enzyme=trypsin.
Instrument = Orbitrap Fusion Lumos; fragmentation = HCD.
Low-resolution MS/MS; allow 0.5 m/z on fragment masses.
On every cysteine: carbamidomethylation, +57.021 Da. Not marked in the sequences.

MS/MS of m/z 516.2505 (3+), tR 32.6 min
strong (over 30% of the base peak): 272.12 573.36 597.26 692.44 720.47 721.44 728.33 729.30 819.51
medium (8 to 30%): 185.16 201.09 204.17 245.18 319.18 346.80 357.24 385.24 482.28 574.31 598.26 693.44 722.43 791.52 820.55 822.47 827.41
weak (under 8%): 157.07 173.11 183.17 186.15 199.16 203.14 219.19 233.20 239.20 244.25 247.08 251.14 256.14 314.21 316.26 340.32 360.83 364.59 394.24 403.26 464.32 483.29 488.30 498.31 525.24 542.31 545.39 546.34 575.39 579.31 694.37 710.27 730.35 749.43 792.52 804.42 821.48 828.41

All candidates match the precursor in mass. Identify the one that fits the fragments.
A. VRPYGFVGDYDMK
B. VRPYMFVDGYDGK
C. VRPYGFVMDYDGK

Best fit: C
Matching the b and y ions to the spectrum gives 8 for A, 4 for B and 12 for C.

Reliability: firm, 99%
Fragment assignments:
- 204.17: y2
- 319.18: y3
- 482.28: y4
- 597.26: y5
- 728.33: y6
- 827.41: y7
- 256.14: b2
- 573.36: b5
- 720.47: b6
- 360.83: b6 2+
- 819.51: b7
- 464.32: y4-H2O
- 579.31: y5-H2O
- 239.20: b2-NH3
- 498.31: b4-H2O
- 483.29: y4 M+1
- 574.31: b5 M+1
- 598.26: y5 M+1
- 721.44: b6 M+1
- 729.30: y6 M+1
- 820.55: b7 M+1
- 828.41: y7 M+1